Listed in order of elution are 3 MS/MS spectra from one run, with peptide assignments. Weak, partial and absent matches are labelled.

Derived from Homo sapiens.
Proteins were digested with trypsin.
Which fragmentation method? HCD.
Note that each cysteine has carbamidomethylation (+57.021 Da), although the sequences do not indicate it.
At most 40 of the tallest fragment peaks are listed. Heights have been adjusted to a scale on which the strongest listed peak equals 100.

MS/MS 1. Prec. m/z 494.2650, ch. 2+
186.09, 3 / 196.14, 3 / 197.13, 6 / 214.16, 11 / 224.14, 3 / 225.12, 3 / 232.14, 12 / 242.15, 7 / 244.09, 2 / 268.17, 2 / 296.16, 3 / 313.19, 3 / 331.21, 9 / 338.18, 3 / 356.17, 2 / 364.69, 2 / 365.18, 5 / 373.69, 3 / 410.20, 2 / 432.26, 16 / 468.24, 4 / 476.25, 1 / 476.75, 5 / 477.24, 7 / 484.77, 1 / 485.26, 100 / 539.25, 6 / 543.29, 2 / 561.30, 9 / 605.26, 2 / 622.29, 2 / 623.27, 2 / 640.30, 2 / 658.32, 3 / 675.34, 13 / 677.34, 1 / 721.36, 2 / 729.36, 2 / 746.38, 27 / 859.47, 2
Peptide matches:
  QLANQ[+0.9840]TVGR: 0.99
Matched peaks:
y2	232.14
y3	331.21
y4	432.26
y5	561.30
y6	675.34
y6^2	338.18
y7	746.38
y7^2	373.69
y8	859.47
b2	242.15
b3	313.19
y5-18	543.29
y6-17	658.32
y7-17	729.36
y7-18^2	364.69
y7-17^2	365.18
b2-18	224.14
b2-17	225.12
b3-17	296.16
b4-17	410.20
b5-17	539.25
b6-17	640.30
a2	214.16
prec-18^2	485.26
int(AN)	186.09
int(NQ[+0.9840])	244.09

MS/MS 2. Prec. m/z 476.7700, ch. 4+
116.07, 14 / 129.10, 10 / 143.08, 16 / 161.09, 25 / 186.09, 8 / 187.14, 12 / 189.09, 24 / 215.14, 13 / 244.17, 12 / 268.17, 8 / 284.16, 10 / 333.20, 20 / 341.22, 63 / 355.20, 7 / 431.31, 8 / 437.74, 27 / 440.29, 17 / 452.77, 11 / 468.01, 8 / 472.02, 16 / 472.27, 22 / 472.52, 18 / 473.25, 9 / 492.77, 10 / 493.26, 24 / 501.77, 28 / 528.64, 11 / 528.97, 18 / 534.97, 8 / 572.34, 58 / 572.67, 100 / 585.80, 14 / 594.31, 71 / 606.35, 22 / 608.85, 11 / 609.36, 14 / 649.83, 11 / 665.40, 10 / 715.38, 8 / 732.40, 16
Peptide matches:
  STLEQ[+0.9840]KPSKPAAPQVPPK: 0.65
  STLEQKPSKPAAPQVPPK selected as M+1: 0.35
Matched peaks for the first candidate:
y2	244.17
y3	341.22
y4	440.29
y6	665.40
y6^2	333.20
y9^2	452.77
y12^2	608.85
y15^3	534.97
y16^3	572.67
y17^3	606.35
b2	189.09
y1-18	129.10
b3-18	284.16
a2	161.09
prec-18^4	472.27
int(AA)	143.08
int(TL-28)	187.14
int(TL)	215.14
int(Q[+0.9840]KP)	355.20
prec-18^4+i	472.52
y12^2+i	609.36

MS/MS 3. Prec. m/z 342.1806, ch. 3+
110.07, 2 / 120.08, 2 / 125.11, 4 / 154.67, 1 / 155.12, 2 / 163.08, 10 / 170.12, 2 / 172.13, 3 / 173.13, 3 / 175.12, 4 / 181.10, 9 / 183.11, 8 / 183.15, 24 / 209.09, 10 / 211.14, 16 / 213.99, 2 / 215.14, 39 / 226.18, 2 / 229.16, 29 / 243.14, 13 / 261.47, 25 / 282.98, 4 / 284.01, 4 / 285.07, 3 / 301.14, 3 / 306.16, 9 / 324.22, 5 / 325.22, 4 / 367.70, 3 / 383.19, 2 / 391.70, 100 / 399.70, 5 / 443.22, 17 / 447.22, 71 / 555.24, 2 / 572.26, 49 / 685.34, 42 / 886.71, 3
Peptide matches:
  [+42.0106]-LSPLEHMR: 0.99
Matched peaks:
y1	175.12
y2	306.16
y3	443.22
y4	572.26
y5	685.34
y6^2	391.70
y6^3	261.47
b2	243.14
y4-17	555.24
y6-17^2	383.19
a2	215.14
int(PL-28)	183.15
int(PL)	211.14
imm(H)	110.07